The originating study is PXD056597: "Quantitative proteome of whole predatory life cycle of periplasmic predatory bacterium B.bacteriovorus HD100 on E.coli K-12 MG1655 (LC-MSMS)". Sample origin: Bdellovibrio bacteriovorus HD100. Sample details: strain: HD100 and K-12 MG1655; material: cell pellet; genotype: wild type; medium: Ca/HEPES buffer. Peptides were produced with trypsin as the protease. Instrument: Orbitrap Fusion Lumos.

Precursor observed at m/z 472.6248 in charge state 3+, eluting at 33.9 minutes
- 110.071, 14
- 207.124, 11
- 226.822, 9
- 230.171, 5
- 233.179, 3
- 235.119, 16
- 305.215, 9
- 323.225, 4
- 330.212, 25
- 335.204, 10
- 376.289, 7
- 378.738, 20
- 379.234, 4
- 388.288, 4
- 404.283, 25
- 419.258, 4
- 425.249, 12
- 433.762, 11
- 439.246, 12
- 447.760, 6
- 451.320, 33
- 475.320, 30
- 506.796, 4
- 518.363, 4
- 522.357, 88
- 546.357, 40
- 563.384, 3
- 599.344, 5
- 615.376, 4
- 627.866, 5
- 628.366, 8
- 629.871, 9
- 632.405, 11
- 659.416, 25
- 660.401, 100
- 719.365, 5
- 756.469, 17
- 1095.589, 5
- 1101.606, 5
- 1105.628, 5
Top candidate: (+304.21)-VAANPHAK(+304.21)
Estimated confidence: very high
Mass error: -1.1 ppm
Observed mass: 1414.853 Da
Residues the ladder does not order: none
Peak identities: 110.071: imm. H, 207.124: int(PH-28), 235.119: int(PH), 305.215: intact tag, 330.212: y3^2, 376.289: a1, 378.738: y4^2, 404.283: b1, 439.246: b6-17^2, 447.760: b6^2, 451.320: y1, 475.320: b2, 506.796: y7^2, 518.363: a3, 522.357: y2, 546.357: b3, 632.405: a4, 659.416: y3, 660.401: b4, 756.469: y4